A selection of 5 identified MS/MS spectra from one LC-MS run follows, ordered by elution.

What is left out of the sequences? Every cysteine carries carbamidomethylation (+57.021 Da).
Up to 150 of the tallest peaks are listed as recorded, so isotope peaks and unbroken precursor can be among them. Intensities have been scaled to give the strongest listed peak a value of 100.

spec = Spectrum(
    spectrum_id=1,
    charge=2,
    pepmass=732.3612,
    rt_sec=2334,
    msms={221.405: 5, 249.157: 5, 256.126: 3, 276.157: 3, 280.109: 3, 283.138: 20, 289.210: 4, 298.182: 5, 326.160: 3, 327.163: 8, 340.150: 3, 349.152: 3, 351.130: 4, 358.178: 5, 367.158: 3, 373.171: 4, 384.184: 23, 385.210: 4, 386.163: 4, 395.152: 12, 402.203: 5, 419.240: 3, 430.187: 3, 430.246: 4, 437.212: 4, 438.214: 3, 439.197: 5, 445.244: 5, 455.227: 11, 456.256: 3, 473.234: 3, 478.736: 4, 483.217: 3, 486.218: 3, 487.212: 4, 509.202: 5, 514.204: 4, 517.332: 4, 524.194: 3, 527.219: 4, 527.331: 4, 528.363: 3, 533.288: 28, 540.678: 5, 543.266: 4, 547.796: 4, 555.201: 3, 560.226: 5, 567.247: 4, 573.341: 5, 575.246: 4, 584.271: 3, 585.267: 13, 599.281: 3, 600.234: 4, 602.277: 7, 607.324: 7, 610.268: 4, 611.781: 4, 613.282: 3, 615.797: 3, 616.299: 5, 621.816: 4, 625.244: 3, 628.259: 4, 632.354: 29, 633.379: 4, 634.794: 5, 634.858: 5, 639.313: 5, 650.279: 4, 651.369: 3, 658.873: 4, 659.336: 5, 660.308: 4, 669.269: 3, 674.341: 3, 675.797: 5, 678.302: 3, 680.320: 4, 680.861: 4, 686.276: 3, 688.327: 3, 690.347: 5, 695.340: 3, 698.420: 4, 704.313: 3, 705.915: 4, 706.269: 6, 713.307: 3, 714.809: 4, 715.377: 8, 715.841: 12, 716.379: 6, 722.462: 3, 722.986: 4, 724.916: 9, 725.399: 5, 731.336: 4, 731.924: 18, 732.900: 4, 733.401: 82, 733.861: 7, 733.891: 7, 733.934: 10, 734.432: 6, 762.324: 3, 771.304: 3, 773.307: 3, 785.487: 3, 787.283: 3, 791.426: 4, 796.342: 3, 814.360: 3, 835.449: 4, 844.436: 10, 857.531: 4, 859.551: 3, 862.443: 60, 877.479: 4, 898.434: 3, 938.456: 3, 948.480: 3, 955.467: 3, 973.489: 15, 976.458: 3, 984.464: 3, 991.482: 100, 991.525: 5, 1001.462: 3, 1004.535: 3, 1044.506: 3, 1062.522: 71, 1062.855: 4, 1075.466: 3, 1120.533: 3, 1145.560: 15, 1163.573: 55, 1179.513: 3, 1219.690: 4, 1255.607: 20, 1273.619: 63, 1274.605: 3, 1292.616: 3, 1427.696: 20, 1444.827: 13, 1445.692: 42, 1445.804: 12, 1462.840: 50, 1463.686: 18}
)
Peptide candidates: {"ATQTAEETVNMIR": 0.99}
Modifications: none
Elemental formula: C59H102N18O23S
Measured neutral mass: 1462.708 Da
Peak labels: 419.240: y3, 533.288: y4, 632.354: y5, 862.443: y7, 991.482: y8, 1062.522: y9, 1163.573: y10, 402.203: b4, 473.234: b5, 602.277: b6, 844.436: y7-H2O, 973.489: y8-H2O, 1044.506: y9-H2O, 1145.560: y10-H2O, 1273.619: y11-H2O, 1274.605: y11-NH3, 688.327: y12-NH3 2+, 283.138: b3-H2O, 384.184: b4-H2O, 455.227: b5-H2O, 584.271: b6-H2O, 713.307: b7-H2O, 814.360: b8-H2O

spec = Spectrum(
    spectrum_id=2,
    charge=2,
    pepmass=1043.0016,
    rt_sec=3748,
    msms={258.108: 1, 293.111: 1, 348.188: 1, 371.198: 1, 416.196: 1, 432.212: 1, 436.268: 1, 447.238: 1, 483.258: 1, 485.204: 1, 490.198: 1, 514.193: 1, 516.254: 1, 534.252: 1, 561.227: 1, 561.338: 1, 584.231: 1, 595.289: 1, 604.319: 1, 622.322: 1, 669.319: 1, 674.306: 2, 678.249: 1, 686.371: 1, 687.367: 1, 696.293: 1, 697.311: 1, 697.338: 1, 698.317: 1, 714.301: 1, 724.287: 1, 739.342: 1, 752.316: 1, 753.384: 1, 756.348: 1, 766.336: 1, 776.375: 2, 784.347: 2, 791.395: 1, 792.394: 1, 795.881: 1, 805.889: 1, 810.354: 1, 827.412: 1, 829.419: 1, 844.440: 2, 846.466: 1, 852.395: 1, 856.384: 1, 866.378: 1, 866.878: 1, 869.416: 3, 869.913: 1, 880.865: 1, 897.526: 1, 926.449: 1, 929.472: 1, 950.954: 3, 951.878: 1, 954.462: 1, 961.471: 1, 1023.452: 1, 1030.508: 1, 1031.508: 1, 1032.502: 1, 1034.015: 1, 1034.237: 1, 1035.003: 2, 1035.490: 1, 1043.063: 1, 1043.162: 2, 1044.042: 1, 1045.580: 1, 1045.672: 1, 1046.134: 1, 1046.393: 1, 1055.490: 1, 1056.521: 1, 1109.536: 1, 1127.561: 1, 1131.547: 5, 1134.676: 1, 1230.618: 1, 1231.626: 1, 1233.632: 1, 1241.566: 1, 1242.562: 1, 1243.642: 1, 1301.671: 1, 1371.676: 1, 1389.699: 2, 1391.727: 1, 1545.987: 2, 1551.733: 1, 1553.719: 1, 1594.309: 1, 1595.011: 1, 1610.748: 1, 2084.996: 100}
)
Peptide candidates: {"ALYEGYSAVTADGTHNFLR": 0.90}
Modifications: none
Elemental formula: C93H137N25O30
Measured neutral mass: 2083.989 Da
Peak labels: 686.371: y5, 844.440: y7, 1030.508: y9, 1131.547: y10, 1230.618: y11, 1301.671: y12, 1551.733: y14, 776.375: y14 2+, 869.416: y16 2+, 950.954: y17 2+, 348.188: b3, 534.252: b5, 697.311: b6, 784.347: b7, 954.462: b9, 1055.490: b10, 1241.566: b12, 827.412: y7-NH3, 1371.676: y13-NH3, 795.881: y15-H2O 2+, 766.336: b7-H2O, 669.319: a6, 756.348: a7, 2084.996: parent, 698.317: b6 iso1, 869.913: y16 2+ iso1, 1231.626: y11 iso1, 1242.562: b12 iso1

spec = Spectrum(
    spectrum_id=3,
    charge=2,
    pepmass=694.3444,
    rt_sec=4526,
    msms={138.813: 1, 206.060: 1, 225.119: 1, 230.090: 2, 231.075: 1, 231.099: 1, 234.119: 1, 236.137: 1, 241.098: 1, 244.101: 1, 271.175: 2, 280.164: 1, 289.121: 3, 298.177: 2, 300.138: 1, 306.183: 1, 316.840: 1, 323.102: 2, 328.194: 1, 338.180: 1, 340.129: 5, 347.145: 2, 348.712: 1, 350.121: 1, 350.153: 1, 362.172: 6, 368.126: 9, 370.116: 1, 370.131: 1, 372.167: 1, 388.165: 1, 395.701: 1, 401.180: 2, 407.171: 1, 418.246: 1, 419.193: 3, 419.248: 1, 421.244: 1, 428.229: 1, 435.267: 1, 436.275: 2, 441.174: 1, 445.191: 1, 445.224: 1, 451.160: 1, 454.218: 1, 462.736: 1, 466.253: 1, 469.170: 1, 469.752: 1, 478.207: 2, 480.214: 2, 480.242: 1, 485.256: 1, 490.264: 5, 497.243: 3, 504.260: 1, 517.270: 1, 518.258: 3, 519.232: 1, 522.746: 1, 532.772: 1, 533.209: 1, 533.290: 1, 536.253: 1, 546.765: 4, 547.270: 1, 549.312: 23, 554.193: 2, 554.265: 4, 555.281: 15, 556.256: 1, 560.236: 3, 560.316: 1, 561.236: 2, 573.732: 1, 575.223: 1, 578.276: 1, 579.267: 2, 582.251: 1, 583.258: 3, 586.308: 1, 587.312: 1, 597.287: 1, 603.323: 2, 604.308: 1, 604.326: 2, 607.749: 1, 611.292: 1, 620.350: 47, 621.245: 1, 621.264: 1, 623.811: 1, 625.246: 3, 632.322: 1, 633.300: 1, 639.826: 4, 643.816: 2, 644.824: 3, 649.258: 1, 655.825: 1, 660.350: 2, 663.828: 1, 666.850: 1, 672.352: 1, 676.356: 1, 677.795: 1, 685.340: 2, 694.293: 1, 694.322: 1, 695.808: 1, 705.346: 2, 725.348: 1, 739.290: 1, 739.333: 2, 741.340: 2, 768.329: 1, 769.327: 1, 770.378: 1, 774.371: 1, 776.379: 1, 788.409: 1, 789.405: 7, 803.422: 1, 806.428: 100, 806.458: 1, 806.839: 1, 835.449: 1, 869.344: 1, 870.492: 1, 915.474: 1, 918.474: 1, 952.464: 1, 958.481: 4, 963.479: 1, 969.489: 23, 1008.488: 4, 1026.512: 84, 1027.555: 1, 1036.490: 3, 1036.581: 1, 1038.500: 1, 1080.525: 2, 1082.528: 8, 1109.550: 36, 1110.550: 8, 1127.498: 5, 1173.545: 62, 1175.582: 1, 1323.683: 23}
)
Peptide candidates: {"TIM[Oxidation]GYWANFIR": 0.99}
Modifications: oxidation on M3
Elemental formula: C65H94N16O16S
Measured neutral mass: 1386.674 Da
Peak labels: 435.267: y3, 549.312: y4, 620.350: y5, 806.428: y6, 969.489: y7, 485.256: y7 2+, 1026.512: y8, 1173.545: y9, 643.816: y10 2+, 362.172: b3, 419.193: b4, 582.251: b5, 768.329: b6, 271.175: y2-NH3, 418.246: y3-NH3, 603.323: y5-NH3, 789.405: y6-NH3, 952.464: y7-NH3, 1109.550: y9-CH4SO, 401.180: b4-H2O, 518.258: b5-CH4SO, 1036.490: b9-CH4SO, 554.265: a5, 685.340: parent-H2O 2+, 368.126: int(M[Oxidation]GY), 372.167: int(WAN), 407.171: int(GYW), 478.207: int(GYWA), 519.232: int(WANF), 769.327: b6 iso1, 1110.550: y9-CH4SO iso1

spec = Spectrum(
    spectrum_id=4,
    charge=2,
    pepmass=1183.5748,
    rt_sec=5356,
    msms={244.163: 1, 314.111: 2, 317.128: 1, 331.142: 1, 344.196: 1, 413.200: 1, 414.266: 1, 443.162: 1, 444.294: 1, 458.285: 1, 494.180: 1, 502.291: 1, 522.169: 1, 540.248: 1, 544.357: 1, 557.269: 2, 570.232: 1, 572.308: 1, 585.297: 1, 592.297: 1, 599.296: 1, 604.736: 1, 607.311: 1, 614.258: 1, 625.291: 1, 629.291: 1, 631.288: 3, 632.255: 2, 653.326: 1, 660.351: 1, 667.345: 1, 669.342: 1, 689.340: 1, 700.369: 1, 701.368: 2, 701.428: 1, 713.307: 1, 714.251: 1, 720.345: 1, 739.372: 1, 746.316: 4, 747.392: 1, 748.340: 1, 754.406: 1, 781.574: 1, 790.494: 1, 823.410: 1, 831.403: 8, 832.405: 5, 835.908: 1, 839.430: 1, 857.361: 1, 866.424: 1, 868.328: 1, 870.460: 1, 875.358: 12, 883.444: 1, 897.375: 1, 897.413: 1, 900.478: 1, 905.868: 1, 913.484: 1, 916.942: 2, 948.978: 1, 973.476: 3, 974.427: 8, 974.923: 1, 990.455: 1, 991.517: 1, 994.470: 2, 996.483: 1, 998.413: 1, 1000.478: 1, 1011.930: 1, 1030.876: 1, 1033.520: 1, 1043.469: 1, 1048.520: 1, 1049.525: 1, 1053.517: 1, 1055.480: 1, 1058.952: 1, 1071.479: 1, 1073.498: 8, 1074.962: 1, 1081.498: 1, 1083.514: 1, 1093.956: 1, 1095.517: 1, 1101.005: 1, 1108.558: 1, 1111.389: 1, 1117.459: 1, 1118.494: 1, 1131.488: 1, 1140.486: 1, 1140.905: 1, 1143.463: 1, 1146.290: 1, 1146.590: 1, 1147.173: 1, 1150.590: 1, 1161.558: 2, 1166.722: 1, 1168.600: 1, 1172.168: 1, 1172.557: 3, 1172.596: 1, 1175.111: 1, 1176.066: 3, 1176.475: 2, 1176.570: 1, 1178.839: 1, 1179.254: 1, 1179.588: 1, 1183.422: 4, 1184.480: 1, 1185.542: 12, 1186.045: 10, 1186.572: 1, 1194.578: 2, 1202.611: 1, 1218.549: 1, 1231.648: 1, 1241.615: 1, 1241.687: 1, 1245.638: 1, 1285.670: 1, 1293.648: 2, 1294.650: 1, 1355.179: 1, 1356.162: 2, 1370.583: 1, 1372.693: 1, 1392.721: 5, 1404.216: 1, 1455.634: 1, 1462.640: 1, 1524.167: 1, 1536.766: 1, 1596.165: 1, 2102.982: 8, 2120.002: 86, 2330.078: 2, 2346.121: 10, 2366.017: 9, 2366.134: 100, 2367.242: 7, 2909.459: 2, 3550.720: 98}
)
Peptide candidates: {"LVPFDQMYSLVVVEDNNNNR": 0.90}
Modifications: none
Elemental formula: C103H160N28O34S
Measured neutral mass: 2365.135 Da
Peak labels: 631.288: y5, 746.316: y6, 875.358: y7, 974.427: y8, 1073.498: y9, 1172.557: y10, 1372.693: y12, 572.308: b5, 700.369: b6, 831.403: b7, 994.470: b8, 1081.498: b9, 1194.578: b10, 1293.648: b11, 1392.721: b12, 614.258: y5-NH3, 857.361: y7-H2O, 1055.480: y9-H2O, 2366.134: parent, 832.405: b7 iso1, 1294.650: b11 iso1

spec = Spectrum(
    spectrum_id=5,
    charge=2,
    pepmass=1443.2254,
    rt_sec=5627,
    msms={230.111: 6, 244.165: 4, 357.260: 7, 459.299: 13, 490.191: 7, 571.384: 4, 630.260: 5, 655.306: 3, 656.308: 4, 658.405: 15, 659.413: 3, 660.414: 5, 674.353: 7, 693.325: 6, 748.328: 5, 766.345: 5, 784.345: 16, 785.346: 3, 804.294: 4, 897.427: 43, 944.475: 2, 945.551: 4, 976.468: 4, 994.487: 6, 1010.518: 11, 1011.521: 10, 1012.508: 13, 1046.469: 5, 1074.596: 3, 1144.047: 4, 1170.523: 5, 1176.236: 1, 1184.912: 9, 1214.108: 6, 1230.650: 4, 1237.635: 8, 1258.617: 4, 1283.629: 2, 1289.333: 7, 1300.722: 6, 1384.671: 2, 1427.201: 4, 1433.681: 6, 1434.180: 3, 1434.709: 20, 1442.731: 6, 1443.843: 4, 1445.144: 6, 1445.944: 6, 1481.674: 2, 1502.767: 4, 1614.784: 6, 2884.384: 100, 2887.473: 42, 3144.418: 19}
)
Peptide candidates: {"[Gln->pyro-Glu]-QSITQNELICLTDSPQETSVSLTLPK": 0.90}
Modifications: cyclisation to pyroglutamate on the N-terminus
Elemental formula: C123H205N31O46S
Measured neutral mass: 2884.436 Da
Peak labels: 244.165: y2, 571.384: y5, 658.405: y6, 945.551: y9, 1074.596: y10, 655.306: b6, 784.345: b7, 897.427: b8, 1010.518: b9, 1170.523: b10, 1283.629: b11, 1384.671: b12, 766.345: b7-H2O, 1481.674: b13-H2O, 1434.709: parent-NH3 2+, 659.413: y6 iso1, 785.346: b7 iso1, 1011.521: b9 iso1

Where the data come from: Proteins were cut into peptides with trypsin. Data acquired on timsTOF Pro.